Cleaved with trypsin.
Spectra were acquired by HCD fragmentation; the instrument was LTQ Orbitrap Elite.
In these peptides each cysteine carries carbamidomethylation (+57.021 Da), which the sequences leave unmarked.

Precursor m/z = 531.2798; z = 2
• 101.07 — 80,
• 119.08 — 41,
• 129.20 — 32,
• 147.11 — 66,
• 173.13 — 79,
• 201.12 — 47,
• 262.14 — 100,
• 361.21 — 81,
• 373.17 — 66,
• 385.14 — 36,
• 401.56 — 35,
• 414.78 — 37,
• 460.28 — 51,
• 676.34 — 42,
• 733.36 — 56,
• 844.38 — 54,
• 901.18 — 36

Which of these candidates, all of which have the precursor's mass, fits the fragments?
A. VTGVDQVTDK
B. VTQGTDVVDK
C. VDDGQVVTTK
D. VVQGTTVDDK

Which one? B, VTQGTDVVDK.

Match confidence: 0.99
Fragment assignments:
| m/z | ion |
|---|---|
| 147.11 | y(1) |
| 262.14 | y(2) |
| 361.21 | y(3) |
| 460.28 | y(4) |
| 676.34 | y(6) |
| 733.36 | y(7) |
| 201.12 | b(2) |
| 844.38 | y(8)-NH3 |
| 173.13 | a(2) |
| 373.17 | internal GTDV |
| 101.07 | Imm-Q |